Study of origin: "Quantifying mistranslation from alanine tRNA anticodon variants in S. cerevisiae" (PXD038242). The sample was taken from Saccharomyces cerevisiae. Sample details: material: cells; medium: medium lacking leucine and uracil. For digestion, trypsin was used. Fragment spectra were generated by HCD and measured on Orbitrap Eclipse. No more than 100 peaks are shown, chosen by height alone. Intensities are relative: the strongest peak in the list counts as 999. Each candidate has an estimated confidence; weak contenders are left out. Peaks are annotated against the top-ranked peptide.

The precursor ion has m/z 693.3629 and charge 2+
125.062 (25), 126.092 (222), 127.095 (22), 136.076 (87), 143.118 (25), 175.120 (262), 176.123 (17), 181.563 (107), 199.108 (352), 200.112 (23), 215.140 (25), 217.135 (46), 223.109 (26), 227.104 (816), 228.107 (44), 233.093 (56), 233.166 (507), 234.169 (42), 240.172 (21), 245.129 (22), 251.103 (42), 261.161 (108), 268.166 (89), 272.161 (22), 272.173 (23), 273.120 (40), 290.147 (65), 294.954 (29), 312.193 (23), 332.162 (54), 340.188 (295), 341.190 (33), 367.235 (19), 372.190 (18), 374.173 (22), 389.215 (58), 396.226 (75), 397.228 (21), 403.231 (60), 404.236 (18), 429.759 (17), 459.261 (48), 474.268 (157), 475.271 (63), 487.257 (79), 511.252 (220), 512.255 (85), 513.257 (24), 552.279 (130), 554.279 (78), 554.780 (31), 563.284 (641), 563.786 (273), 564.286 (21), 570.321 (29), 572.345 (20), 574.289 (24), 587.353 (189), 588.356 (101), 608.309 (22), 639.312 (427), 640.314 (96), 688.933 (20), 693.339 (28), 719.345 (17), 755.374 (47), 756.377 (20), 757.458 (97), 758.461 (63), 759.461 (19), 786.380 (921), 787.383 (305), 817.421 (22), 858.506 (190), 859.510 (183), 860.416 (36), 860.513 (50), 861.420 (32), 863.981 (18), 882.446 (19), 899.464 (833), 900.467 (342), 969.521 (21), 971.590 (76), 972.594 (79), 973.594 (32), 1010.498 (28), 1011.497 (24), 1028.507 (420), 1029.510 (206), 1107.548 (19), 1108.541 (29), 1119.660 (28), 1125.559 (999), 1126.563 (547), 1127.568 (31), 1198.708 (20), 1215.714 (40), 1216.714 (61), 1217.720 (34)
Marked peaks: 175.120 y1+ +R, 290.147 y2+ +D, 389.215 y3+ +V, 552.279 y4+ +Y, 639.312 y5+ +S, 786.380 y6+ +F, 899.464 y7+ +I, 1028.507 y8+ +E, 1125.559 y9+ +P, 563.284 y9++, 261.161 b2+ +FL, 487.257 b4+ +PE, 273.120 y2-NH3+, 372.190 y3-NH3+, 882.446 y7-NH3+, 1010.498 y8-H2O+, 1107.548 y9-H2O+, 1108.541 y9-NH3+, 554.279 y9-H2O++, 233.166 a2+, 459.261 a4+, 199.108 int. PE-CO, 223.109 int. SY-CO, 227.104 int. PE, 233.093 int. SY-H2O, 251.103 int. SY, 340.188 int. LPE, 574.289 int. PEIFS, 136.076 Y immonium, 176.123 y1+ M+1, 200.112 int. PE-CO M+1, 228.107 int. PE M+1, 234.169 a2+ M+1, 341.190 int. LPE M+1, 554.780 y9-H2O++ M+1, 563.786 y9++ M+1, 564.286 y9++ M+2, 640.314 y5+ M+1, 787.383 y6+ M+1, 900.467 y7+ M+1, 1011.497 y8-H2O+ M+1, 1029.510 y8+ M+1, 1126.563 y9+ M+1, 1127.568 y9+ M+2
Plausible peptides:
- FLPEIFSYVDR, probability 99%
Modified residues: none; Elemental formula: C67H96N14O18; Mass error: +6.2 ppm; Matched intensity: 75%; Cleavages seen: 9 of 10; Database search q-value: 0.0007; Order not shown by the fragments: F1-L2